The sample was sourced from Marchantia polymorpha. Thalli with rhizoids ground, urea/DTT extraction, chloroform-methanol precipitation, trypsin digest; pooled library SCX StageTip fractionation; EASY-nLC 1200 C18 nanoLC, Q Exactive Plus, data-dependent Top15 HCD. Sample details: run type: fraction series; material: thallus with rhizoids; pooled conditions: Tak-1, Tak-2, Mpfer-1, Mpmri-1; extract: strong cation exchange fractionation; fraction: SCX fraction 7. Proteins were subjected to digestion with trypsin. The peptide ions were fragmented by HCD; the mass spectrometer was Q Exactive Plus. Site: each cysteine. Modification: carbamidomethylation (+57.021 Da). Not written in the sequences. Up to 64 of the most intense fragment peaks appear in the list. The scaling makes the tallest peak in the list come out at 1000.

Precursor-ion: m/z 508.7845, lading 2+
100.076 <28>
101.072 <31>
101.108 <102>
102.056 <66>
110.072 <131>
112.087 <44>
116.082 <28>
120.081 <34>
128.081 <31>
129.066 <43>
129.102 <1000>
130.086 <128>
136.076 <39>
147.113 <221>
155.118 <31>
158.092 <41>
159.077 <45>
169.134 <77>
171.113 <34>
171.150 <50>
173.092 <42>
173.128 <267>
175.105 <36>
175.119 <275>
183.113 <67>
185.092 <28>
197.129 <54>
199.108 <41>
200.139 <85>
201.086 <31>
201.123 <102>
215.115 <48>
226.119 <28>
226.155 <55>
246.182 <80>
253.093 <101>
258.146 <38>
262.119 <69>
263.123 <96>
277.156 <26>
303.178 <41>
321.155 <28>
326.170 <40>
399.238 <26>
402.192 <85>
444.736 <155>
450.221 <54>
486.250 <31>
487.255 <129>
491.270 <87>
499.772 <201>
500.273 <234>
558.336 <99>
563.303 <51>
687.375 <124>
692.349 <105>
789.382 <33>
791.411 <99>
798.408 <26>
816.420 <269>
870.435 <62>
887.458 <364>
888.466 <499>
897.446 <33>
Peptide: KPVEISSEK
Est. probability: 99%
Competing matches: nothing close
Modified residues: none
Precursor mass error: -0.5 ppm
Matched intensity: 46%
Backbone bonds with an ion: 6 of 8
Neutral mass: 1015.554 Da
Marked peaks: 101.108 a1, 102.056 imm E, 129.102 y1-H2O, 130.086 y1-NH3, 147.113 y1, 226.155 b2, 258.146 y2-H2O, 326.170 int PVE, 444.736 y8²⁺, 450.221 y4, 499.772 prec-H2O²⁺, 500.273 prec-NH3²⁺, 563.303 y5, 692.349 y6, 791.411 y7, 888.466 y8